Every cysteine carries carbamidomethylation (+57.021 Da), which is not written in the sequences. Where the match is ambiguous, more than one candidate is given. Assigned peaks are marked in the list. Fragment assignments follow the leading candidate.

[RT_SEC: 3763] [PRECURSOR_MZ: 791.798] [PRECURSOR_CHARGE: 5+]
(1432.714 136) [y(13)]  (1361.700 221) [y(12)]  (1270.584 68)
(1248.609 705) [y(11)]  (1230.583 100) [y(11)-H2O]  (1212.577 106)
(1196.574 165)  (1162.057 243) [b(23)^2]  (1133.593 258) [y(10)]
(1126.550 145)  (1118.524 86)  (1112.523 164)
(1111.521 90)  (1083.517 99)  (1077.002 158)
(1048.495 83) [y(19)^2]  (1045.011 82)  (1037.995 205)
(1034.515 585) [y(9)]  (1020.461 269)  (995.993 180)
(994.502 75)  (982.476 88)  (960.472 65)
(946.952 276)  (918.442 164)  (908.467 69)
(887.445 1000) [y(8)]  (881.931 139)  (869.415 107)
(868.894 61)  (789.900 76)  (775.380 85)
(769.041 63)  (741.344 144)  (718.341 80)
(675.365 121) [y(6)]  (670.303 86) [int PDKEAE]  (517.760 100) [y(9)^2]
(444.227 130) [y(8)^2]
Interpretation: VAIM[Oxidation]GVGGLGHLAIQFAHAMGCDVTAIDVFPDKEAEAK [0.40]; VAIMGVGGLGHLAIQFAHAM[Oxidation]GCDVTAIDVFPDKEAEAK [0.20]; something unlisted [0.40]
Localization is not certain.
Precursor neutral mass: 3953.954 Da

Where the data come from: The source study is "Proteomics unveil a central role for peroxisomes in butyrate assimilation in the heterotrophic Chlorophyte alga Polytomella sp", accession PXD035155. The specimen is from Polytomella sp. SAG 198.80. Sample conditions: strain: SAG 198.80; material: cells; medium: HBP medium with butyrate (1 gC/L); time: exponential growth phase. Protease for the digest: trypsin. These spectra were measured on Q Exactive HF.